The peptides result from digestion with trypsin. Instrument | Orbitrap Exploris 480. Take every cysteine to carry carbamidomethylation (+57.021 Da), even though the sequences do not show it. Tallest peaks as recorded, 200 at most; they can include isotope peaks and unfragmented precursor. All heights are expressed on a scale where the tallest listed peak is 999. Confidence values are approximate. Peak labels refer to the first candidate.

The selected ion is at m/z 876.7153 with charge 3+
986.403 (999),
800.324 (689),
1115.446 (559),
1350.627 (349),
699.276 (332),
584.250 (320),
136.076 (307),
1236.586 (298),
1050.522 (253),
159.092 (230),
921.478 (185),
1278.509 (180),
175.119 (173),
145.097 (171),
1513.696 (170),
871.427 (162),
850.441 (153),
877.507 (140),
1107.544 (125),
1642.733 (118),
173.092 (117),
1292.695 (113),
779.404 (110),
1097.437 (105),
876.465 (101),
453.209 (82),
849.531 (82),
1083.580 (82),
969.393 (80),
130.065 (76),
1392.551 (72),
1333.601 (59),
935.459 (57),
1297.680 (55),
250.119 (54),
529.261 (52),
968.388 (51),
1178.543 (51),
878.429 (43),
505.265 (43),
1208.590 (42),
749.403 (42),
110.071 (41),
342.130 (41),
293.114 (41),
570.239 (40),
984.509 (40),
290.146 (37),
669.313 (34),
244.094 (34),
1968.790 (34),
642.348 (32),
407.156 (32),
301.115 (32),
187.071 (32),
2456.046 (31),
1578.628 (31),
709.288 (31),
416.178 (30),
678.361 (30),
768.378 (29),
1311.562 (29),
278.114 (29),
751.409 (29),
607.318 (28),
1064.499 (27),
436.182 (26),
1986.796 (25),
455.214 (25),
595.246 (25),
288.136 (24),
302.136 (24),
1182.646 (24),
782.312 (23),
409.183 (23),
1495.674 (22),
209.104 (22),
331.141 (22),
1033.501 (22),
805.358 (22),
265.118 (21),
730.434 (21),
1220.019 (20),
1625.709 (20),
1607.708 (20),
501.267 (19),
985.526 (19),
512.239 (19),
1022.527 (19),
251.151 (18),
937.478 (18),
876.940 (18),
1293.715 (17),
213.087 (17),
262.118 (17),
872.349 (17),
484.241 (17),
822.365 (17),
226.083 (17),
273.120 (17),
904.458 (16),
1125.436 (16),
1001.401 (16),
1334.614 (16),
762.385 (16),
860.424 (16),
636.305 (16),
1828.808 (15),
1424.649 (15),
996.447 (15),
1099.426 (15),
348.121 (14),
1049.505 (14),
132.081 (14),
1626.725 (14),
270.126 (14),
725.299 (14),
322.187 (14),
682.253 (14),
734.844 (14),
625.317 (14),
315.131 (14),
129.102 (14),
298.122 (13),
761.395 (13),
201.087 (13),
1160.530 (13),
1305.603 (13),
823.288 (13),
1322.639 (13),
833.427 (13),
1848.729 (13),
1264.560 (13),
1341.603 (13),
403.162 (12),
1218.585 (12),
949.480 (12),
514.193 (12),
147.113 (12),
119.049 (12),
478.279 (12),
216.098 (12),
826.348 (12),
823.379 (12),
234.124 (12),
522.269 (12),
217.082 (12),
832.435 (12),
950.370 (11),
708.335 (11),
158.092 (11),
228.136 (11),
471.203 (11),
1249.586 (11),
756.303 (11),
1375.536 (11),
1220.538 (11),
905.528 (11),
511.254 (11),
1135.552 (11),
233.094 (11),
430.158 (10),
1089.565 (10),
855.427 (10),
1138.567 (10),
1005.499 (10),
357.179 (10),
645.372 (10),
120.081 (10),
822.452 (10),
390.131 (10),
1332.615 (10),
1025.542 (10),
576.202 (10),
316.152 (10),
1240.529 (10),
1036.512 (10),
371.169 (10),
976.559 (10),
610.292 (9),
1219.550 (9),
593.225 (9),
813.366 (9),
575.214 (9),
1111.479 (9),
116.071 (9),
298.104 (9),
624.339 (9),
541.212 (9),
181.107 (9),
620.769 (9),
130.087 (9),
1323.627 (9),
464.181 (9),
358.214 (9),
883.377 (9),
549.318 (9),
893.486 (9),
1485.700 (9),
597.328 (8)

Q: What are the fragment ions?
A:
| m/z | ion |
|---|---|
| 175.12 | y1 +R |
| 290.15 | y2 +D |
| 453.21 | y3 +Y |
| 584.25 | y4 +M |
| 699.28 | y5 +D |
| 800.32 | y6 +T |
| 986.40 | y7 +W |
| 1115.45 | y8 +E |
| 1278.51 | y9 +Y |
| 1392.55 | y10 +N |
| 1578.63 | y12 +GE |
| 1986.80 | y16 |
| 2456.05 | y20 |
| 173.09 | b2 +TA |
| 302.14 | b3 +E |
| 416.18 | b4 +N |
| 529.26 | b5 +L |
| 642.35 | b6 +L |
| 779.40 | b7 +H |
| 850.44 | b8 +A |
| 921.48 | b9 +A |
| 1050.52 | b10 +E |
| 1107.54 | b11 +G |
| 1236.59 | b12 +E |
| 1350.63 | b13 +N |
| 1513.70 | b14 +Y |
| 1642.73 | b15 +E |
| 1828.81 | b16 +W |
| 158.09 | y1-17 |
| 273.12 | y2-17 |
| 436.18 | y3-17 |
| 682.25 | y5-17 |
| 782.31 | y6-18 |
| 968.39 | y7-18 |
| 1097.44 | y8-18 |
| 1375.54 | y10-17 |
| 1968.79 | y16-18 |
| 1220.02 | y20-17^2+ |
| 511.25 | b5-18 |
| 512.24 | b5-17 |
| 624.34 | b6-18 |
| 625.32 | b6-17 |
| 761.40 | b7-18 |
| 762.39 | b7-17 |
| 832.44 | b8-18 |
| 904.46 | b9-17 |
| 1033.50 | b10-17 |
| 1218.59 | b12-18 |
| 1219.55 | b12-17 |
| 1332.62 | b13-18 |
| 1333.60 | b13-17 |
| 1495.67 | b14-18 |
| 1625.71 | b15-17 |
| 145.10 | a2 |
| 501.27 | a5 |
| 751.41 | a7 |
| 822.45 | a8 |
| 893.49 | a9 |
| 1022.53 | a10 |
| 1208.59 | a12 |
| 1322.64 | a13 |
| 1485.70 | a14 |
| 181.11 | internal HA-28 |
| 187.07 | internal EG |
| 201.09 | internal AE |
| 209.10 | internal HA |
| 216.10 | internal EN-28 |
| 217.08 | internal TD |
| 226.08 | internal EN-18 |
| 228.14 | internal NL |
| 244.09 | internal EN |
| 250.12 | internal NY-28 |
| 251.15 | internal LH |
| 265.12 | internal YE-28 |
| 270.13 | internal WT-18 |
| 278.11 | internal NY |
| 288.14 | internal WT |
| 293.11 | internal YE |
| 301.12 | internal GEN |
| 315.13 | internal AEN |
| 322.19 | internal LHA |
| 348.12 | internal TDM |
| 357.18 | internal ENL |
| 403.16 | internal WTD |
| 407.16 | internal ENY |
| 409.18 | internal HAAE |
| 430.16 | internal EGEN |
| 464.18 | internal GENY |
| 478.28 | internal NLLH |
| 110.07 | imm. H |
| 136.08 | imm. Y |
| 159.09 | imm. W |
| 1334.61 | b13-17 isotope |
| 1626.73 | b15-17 isotope |

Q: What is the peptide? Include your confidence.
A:
* TAENLLHAAEGENYEWTDMYDR (almost certain, 99%)

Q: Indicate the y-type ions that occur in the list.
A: y1, y2, y3, y4, y5, y6, y7, y8, y9, y10, y12, y16 and y20.

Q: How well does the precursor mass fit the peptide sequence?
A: With a calculated m/z of 876.7151, the error comes to +0.2 ppm.